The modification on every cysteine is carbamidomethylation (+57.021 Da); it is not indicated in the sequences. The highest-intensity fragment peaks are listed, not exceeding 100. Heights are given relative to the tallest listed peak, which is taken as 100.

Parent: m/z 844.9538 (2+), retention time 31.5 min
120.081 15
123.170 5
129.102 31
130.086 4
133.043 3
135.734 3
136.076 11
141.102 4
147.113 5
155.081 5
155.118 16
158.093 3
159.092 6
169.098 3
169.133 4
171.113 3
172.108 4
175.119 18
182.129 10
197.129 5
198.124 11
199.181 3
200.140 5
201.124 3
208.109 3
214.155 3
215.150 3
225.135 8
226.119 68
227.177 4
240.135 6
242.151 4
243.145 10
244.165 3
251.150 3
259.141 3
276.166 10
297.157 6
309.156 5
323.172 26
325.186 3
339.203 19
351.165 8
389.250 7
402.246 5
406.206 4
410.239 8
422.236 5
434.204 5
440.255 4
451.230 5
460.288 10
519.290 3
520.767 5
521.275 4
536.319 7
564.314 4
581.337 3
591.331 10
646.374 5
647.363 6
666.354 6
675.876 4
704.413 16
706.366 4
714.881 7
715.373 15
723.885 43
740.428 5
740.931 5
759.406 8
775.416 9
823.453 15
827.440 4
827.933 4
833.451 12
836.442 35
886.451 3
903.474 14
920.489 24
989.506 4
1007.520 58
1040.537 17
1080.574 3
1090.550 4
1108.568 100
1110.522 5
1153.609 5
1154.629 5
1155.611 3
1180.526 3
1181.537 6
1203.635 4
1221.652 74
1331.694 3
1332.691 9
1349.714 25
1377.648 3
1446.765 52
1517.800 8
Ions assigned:
  175.119 y(1)
  276.166 y(2)
  389.250 y(3)
  460.288 y(4)
  591.331 y(5)
  704.413 y(6)
  833.451 y(7)
  920.489 y(8)
  1007.520 y(9)
  1108.568 y(10)
  1221.652 y(11)
  1349.714 y(12)
  1446.765 y(13)
  723.885 y(13)(2+)
  1517.800 y(14)
  759.406 y(14)(2+)
  172.108 b(1)
  243.145 b(2)
  581.337 b(5)
  158.093 y(1)-NH3
  259.141 y(2)-NH3
  989.506 y(9)-H2O
  1090.550 y(10)-H2O
  1203.635 y(11)-H2O
  1331.694 y(12)-H2O
  1332.691 y(12)-NH3
  666.354 y(12)-H2O(2+)
  714.881 y(13)-H2O(2+)
  715.373 y(13)-NH3(2+)
  225.135 b(2)-H2O
  226.119 b(2)-NH3
  323.172 b(3)-NH3
  451.230 b(4)-NH3
  564.314 b(5)-NH3
  1080.574 b(10)-H2O
  215.150 a(2)
  836.442 prec-NH3(2+)
  141.102 int AP-CO
  169.098 int AP
  214.155 int QL-CO
  242.151 int QL
  297.157 int APQ
  339.203 int PQL
  410.239 int APQL
Peptide candidates:
1. (carb)-KAPQLTSSELMAITR (likely)
2. K(carb)APQLTSSELMAITR (long shot)
Protein: Alpha-fetoprotein (AFP, P02771)
Measured neutral mass: 1687.893 Da

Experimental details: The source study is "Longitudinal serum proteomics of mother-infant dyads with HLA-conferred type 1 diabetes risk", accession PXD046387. This sample is of Homo sapiens origin. The enzyme used for digestion was trypsin. These are HCD spectra acquired on Q Exactive HF.